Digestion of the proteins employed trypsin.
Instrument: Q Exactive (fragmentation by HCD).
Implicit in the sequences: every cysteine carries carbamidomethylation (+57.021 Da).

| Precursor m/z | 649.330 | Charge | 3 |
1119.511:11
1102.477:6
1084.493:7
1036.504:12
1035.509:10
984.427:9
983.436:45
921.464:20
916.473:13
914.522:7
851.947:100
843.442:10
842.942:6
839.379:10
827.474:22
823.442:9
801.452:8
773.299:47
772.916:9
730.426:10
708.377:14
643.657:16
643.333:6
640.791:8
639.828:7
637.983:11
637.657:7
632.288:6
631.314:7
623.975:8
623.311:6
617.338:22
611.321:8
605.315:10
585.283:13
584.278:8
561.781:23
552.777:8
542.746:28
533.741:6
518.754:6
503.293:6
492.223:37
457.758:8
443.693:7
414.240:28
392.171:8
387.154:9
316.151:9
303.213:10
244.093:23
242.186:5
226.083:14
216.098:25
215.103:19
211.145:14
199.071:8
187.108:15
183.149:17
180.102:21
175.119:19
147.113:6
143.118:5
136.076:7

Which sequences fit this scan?
  NEGTERPFTSPLNAEKR (0.99)

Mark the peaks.
y1 at 175.119, int(PL-CO) at 183.149, int(PL) at 211.145, a2 at 216.098, b2-H2O at 226.083, b2 at 244.093, y2 at 303.213, y7++ at 414.240, y8++ at 457.758, y4 at 503.293, y5 at 617.338, precursor-H2O+++ at 643.333, precursor-NH3+++ at 643.657, y6 at 730.426, y13++ at 772.916, y14++ at 823.442, y7 at 827.474, y15-H2O++ at 842.942, y15-NH3++ at 843.442, y15++ at 851.947, y16++ at 916.473, b10-NH3 at 1102.477, b10 at 1119.511

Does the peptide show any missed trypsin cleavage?
Cleavage did not occur after K16; the total is 1.